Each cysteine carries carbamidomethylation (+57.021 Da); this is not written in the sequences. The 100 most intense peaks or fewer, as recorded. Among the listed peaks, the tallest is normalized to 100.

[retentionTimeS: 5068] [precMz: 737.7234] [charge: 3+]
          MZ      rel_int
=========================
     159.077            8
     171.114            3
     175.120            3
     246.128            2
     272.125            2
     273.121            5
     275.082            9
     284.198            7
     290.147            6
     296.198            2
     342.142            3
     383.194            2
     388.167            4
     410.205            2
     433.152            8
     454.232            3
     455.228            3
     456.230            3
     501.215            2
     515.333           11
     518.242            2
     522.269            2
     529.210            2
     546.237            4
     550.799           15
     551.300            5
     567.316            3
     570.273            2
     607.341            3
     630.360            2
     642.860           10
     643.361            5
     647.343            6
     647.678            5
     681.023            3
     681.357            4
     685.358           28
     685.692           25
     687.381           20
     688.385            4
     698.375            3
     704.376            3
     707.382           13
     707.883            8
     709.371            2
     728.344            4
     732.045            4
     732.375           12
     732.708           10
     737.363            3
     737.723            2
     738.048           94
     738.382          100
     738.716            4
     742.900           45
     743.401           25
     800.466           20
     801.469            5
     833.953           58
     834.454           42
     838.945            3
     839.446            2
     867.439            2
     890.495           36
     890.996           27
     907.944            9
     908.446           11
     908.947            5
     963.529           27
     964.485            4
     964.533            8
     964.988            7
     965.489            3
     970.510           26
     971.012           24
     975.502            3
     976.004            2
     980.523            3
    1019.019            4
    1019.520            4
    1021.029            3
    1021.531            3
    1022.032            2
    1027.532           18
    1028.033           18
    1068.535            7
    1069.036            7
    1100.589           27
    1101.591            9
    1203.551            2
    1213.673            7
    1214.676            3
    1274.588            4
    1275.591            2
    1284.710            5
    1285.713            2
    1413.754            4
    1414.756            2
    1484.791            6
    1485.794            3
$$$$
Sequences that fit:
* GILLGEQLLADGTTMDWHLK 90%
PTMs: none; Monoisotopic mass: 2210.1405 Da; Matched intensity: 7%; Bond coverage: 5 of 19; From protein: Protein nucleotidyltransferase YdiU (ydiU, Q8X5W3); Protein's organism: Escherichia coli; Residues the ladder does not order: G1-I2, G5-L9, D11-K20
Ion assignments: 908.446 -> y16 2+ isotope, 907.944 -> y16 2+, 964.988 -> y17 2+ isotope, 284.198 -> b3, 908.947 -> y16 2+ 2nd isotope, 964.485 -> y17 2+, 1274.588 -> y11, 732.045 -> parent-NH3 3+, 681.357 -> y18 3+ isotope, 681.023 -> y18 3+, 171.114 -> b2, 1021.531 -> y18 2+ isotope, 965.489 -> y17 2+ 2nd isotope, 1021.029 -> y18 2+, 1275.591 -> y11 isotope, 1203.551 -> y10, 1022.032 -> y18 2+ 2nd isotope, 737.723 -> parent 3+

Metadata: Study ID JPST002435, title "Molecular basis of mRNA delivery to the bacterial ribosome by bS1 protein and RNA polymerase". Origin (species): Escherichia coli. Sample conditions: fraction: peptide SEC fraction 8. Enzyme used for proteolysis: trypsin. Setup: Orbitrap Fusion Lumos, HCD.